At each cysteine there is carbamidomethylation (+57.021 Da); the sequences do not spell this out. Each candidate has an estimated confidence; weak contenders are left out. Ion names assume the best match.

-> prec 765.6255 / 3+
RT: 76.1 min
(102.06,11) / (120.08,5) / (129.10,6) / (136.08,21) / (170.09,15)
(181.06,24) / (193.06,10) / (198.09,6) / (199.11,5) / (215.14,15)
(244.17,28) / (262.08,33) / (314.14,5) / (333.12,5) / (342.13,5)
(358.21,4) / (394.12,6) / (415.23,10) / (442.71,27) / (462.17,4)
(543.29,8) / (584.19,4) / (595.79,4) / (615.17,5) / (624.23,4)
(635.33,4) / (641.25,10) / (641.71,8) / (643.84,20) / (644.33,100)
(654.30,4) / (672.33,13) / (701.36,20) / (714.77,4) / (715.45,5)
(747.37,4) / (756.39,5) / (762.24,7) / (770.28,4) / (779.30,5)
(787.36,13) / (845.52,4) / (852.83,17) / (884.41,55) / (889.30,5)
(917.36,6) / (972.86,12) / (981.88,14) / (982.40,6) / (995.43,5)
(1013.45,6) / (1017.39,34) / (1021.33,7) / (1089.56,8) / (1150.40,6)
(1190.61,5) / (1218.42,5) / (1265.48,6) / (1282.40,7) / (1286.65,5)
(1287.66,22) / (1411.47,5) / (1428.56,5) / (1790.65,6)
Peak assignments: 244.17: y2 +PK, 358.21: y3 +N, 415.23: y4 +G, 543.29: y5 +Q, 672.33: y6 +E, 787.36: y7 +D, 884.41: y8 +P, 442.71: y8^2, 1013.45: y9 +E, 1265.48: y11 +D[Cation:Na]D, 1428.56: y12 +Y, 714.77: y12^2, 779.30: y13^2 +E, 852.83: y14^2 +F, 917.36: y15^2 +E, 981.88: y16^2 +E, 1017.39: y17^2 +A, 262.08: b2 +NM[Oxidation], 333.12: b3 +A, 462.17: b4 +E, 1282.40: b10, 1411.47: b11 +E, 129.10: y1-18, 995.43: y9-18, 770.28: y13-18^2, 972.86: y16-18^2, 198.09: b2-64, 1218.42: b10-64, 342.13: internal DEP, 641.25: internal PDEQGN, 102.06: E immonium, 120.08: F immonium, 136.08: Y immonium
Assignment: NM[Oxidation]AEEFEYDDEPDEQGNPK with a sodium ion in place of a proton (+21.982 Da); the site is not settled
Probability: 90%
Measured neutral mass: 2293.855 Da

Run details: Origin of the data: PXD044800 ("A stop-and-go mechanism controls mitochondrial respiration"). Source species: Saccharomyces cerevisiae. enzyme=trypsin. The measurements were made on Orbitrap Exploris 480.